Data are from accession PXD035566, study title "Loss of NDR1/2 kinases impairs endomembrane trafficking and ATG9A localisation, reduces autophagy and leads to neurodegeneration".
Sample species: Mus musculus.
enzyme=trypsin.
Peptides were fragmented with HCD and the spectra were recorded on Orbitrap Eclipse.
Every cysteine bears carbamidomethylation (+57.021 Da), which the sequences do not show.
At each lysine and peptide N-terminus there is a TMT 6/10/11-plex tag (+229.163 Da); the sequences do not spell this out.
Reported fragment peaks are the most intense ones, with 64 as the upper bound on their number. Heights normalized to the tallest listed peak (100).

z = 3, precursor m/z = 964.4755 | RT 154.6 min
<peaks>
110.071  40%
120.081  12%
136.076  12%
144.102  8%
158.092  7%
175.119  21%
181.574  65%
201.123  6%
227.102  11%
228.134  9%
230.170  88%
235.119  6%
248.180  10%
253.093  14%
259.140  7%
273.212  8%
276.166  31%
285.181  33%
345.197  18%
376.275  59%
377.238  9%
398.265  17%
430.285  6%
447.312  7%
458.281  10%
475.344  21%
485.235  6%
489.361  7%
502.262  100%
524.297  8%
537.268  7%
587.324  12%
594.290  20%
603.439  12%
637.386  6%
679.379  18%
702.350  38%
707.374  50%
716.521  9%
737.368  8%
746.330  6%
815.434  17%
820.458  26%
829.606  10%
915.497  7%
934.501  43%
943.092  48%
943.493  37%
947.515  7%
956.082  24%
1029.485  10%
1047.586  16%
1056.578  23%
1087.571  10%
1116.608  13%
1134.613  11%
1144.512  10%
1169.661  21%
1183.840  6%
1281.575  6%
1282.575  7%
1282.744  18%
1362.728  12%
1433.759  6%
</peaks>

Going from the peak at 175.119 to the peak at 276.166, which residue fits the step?
The observed gap, 101.047, agrees with the residue mass of threonine (T), 101.048.

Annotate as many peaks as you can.
imm H: 110.071
imm F: 120.081
y1-NH3: 158.092
y1: 175.119
whole tag: 230.170
y2-NH3: 259.140
y2: 276.166
b1: 377.238
y4-NH3: 485.235
y4: 502.262
b2: 537.268
b3: 594.290
a4: 679.379
b4: 707.374
y6: 746.330
b5: 820.458
b6: 934.501
y9-CH4SO: 1029.485
b7: 1047.586
b8-H2O: 1116.608
b8: 1134.613
y10-CH4SO: 1144.512
y11-CH4SO: 1281.575
y11-CH4SO M+1: 1282.575
b10: 1362.728
b11: 1433.759

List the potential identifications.
FCGIINISVEALHDVM[+15.9949]TEDPETR - 99%

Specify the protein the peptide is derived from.
Importin-11 (Ipo11, Q8K2V6), residues 867 to 889.

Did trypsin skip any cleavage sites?
None present.

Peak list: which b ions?
b1, b2, b3, b4, b5, b6, b7, b8, b10 and b11.

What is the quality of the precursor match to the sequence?
Since the calculated m/z is 964.4754, the error works out to +0.1 ppm.